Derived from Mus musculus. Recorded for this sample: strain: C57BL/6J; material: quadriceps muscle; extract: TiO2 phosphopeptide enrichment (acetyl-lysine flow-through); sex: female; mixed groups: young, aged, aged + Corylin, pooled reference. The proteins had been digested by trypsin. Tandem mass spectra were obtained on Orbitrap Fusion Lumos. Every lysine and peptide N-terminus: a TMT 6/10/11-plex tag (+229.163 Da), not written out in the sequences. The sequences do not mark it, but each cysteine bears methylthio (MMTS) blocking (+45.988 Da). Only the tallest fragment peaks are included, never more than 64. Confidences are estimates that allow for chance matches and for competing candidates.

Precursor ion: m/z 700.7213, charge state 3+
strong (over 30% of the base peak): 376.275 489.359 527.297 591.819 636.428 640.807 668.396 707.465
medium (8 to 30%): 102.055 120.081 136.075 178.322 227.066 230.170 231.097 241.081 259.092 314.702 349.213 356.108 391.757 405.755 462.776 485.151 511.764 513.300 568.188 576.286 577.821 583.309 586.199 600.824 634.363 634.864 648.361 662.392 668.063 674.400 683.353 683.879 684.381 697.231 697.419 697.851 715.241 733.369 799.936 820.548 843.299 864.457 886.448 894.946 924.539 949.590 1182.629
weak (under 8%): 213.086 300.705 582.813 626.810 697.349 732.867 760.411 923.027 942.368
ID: RIES[+79.9663]LNEEIAFLK (confidence 99%)
Mods: phosphorylation on S4
Precursor error: -0.6 ppm
Bonds covered: 8 of 12
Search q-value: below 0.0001
Protein: Desmin (Des, P31001)
Organism: Mus musculus
Observed mass: 2099.142 Da
Fragment assignments: 102.055 -> immonium E | 120.081 -> immonium F | 230.170 -> intact tag | 231.097 -> internal EE-CO | 241.081 -> internal EE-H2O | 259.092 -> internal EE | 314.702 -> b3++ | 349.213 -> b4-H3PO4++ | 376.275 -> y1 | 405.755 -> b5-H3PO4++ | 462.776 -> b6-H3PO4++ | 489.359 -> y2 | 511.764 -> b6++ | 527.297 -> b7-H3PO4++ | 576.286 -> b7++ | 591.819 -> b8-H3PO4++ | 636.428 -> y3 | 640.807 -> b8++ | 648.361 -> b9-H3PO4++ | 668.063 -> precursor-H3PO4+++ | 683.879 -> b10-H3PO4++ | 684.381 -> b10-H3PO4++ 13C | 697.349 -> b9++ | 697.419 -> b4-H3PO4 | 697.851 -> b9++ 13C | 707.465 -> y4 | 732.867 -> b10++ | 733.369 -> b10++ 13C | 820.548 -> y5 | 924.539 -> b6-H3PO4 | 949.590 -> y6 | 1182.629 -> b8-H3PO4